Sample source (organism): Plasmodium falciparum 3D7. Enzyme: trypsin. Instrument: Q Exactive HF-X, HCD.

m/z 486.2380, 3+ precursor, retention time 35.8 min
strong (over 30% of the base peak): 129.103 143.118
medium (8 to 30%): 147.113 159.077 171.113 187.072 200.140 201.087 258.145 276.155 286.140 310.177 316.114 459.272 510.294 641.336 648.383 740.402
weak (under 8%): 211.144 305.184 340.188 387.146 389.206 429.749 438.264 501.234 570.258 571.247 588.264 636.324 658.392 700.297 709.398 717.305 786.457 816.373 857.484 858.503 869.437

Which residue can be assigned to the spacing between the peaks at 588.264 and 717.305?
For a gap of 129.041, the match is glutamate (E), with residue mass 129.043.

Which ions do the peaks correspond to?
- 147.113: y1 +K
- 310.177: y2 +Y
- 510.294: y4 +SL
- 641.336: y5 +M
- 740.402: y6 +V
- 258.145: b2 +KE
- 501.234: b4 +EN
- 588.264: b5 +S
- 717.305: b6 +E
- 816.373: b7 +V
- 129.103: y1-H2O
- 570.258: b5-H2O

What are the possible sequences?
1. KEENSEVMSLYK 0.99